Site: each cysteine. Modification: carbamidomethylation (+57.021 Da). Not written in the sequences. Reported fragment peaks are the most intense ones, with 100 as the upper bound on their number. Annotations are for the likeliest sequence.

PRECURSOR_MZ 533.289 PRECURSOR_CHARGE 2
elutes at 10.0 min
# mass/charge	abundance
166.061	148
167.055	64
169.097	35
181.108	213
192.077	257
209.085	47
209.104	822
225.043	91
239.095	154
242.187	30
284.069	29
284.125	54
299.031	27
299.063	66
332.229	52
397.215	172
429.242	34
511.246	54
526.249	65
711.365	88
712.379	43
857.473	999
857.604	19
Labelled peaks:
169.097	int PA
181.108	a2
209.104	b2
284.125	int PAD
332.229	y3
429.242	y8++
526.249	int PADIE
857.473	y8
Top candidate: AHPADIEGKK (60%)
Measured neutral mass: 1064.563 Da

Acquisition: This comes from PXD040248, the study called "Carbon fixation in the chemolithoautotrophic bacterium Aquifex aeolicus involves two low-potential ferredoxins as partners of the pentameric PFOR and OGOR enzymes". The sample is from Aquifex aeolicus. Experimental condition: strain: VF5; material: cells; medium: SME mineral medium with H2/CO2 and thiosulfate; time: late exponential phase; extract: soluble fraction. Digestion of the proteins employed trypsin. MS2 spectra: HCD, acquired on Q Exactive.